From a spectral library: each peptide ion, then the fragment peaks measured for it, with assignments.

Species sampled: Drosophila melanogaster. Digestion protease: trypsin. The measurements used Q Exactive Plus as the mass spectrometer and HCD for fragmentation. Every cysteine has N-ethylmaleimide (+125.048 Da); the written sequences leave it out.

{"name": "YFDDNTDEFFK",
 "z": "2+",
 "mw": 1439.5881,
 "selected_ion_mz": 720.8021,
 "mz": [101.071,102.055,110.072,119.050,120.081,125.607,129.103,130.087,136.076,137.117,142.111,147.113,155.127,157.134,159.092,171.113,175.119,183.150,185.128,185.165,187.144,197.129,201.124,215.139,233.132,234.124,235.108,243.135,244.166,263.103,266.149,283.144,294.182,311.139,337.224,365.218,389.187,426.166,441.250,474.235,570.294,616.362,634.831,635.675,636.009,644.688,664.333,685.316,702.328,703.311,722.409,768.328,786.367,786.442,867.505,900.410,937.442,1015.435,1050.523,1112.454,1113.446,1130.465,1230.608,1277.533],
 "rel": [4,3,6,3,49,3,17,8,100,7,3,15,4,3,4,3,4,3,5,4,6,4,5,7,5,5,12,3,4,8,4,87,9,16,4,4,3,6,9,5,6,3,4,5,5,3,15,7,4,3,3,3,6,3,16,9,3,13,3,4,4,60,3,13],
 "ion": ["","imm E","","","imm F","","y1-H2O","y1-NH3","imm Y","","","y1","","","","","","","","","","","","","","","int. FD-CO","","","int. FD","","a2","y2","b2","","","","b3","y3","","y4","","","","","","","y5","","","","","y6","","","y7","","y8","","y9-H2O","y9-NH3","y9","","y10"]}
Certainty: 99%